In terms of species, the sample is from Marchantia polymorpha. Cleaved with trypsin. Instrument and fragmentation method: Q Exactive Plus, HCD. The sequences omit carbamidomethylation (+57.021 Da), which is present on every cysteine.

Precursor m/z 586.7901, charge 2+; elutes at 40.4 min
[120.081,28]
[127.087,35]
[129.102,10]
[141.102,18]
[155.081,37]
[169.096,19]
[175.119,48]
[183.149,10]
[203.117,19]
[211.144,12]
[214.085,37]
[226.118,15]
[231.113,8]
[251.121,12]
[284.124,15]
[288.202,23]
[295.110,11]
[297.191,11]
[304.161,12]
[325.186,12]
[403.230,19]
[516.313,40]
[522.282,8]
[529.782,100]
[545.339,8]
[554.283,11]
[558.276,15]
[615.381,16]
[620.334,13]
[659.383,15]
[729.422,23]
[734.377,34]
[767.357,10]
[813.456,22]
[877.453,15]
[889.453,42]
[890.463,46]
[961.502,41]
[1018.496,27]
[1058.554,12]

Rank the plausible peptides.
1. GPECNVIVER: 99%

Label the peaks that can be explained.
127.087 (a2), 155.081 (b2), 175.119 (y1), 284.124 (b3), 304.161 (y2), 403.230 (y3), 516.313 (y4), 558.276 (y9(2+)), 615.381 (y5), 729.422 (y6), 889.453 (y7), 1018.496 (y8)
Further peaks fit a co-eluting peptide: IPAGVNSGSTLR [z=2] - 211.144 (b2), 288.202 (y2), 620.334 (y6), 734.377 (y7), 890.463 (y9), 961.502 (y10), 1058.554 (y11)